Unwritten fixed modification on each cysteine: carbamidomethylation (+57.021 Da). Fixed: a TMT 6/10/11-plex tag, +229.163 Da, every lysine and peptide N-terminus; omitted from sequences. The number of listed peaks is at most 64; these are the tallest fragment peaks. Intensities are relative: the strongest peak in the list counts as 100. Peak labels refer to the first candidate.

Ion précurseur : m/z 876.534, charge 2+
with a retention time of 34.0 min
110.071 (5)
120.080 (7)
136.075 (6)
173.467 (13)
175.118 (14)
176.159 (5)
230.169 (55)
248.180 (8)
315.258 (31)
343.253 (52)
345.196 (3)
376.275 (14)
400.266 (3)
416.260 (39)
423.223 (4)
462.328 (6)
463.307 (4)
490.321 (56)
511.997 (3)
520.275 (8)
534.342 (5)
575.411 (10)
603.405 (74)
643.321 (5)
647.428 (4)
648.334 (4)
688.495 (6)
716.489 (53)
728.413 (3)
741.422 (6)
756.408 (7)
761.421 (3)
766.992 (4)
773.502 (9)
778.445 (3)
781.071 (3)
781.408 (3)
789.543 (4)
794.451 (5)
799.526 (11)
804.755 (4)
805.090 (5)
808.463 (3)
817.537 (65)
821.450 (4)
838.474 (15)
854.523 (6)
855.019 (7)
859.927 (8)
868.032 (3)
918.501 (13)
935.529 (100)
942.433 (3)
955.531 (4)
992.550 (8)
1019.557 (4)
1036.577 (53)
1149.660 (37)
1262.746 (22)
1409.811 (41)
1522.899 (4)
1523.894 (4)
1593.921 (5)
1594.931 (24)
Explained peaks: 935.53: y(8); 603.41: b(3); 817.54: b(5); 490.32: b(2); 230.17: intact tag; 716.49: b(4); 1036.58: y(9); 343.25: b(1); 1409.81: y(12); 416.26: y(3); 1149.66: y(10); 315.26: a(1); 1262.75: y(11); 838.47: y(7); 175.12: y(1); 918.50: y(8)-17; 799.53: b(5)-18; 575.41: a(3); 520.28: int PPPLD; 120.08: immonium F; 688.50: a(4); 462.33: a(2); 741.42: y(6); 821.45: y(7)-17; 789.54: a(5); 1019.56: y(9)-17; 648.33: int PPPLDQ; 423.22: int PPLD
Assignment: IFLITPPPLDQIR
Posterior probability: 0.99
Modified residues: only the fixed ones | Calculated mass: 1751.0548 Da | Matched intensity: 79% | Backbone bonds with an ion: 9 of 12 | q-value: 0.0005 | Source protein: SGNH hydrolase-type esterase domain-containing protein (CTHT_0024070, G0S548) | Location: 121-133 | Protein's organism: Chaetomium thermophilum

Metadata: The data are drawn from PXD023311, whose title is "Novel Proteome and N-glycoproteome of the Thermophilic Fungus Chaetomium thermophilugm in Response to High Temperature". The sample derives from Thermochaetoides thermophila. Sample details: strain: CGMCC 3.17990; material: mycelium; medium: CCM medium; time: 3 days growth; temperature: 30, 50 and 55 °C mixed in one TMT set; fraction: 16. The protease used was trypsin. Fragmentation was carried out by HCD, with Q Exactive Plus as the instrument.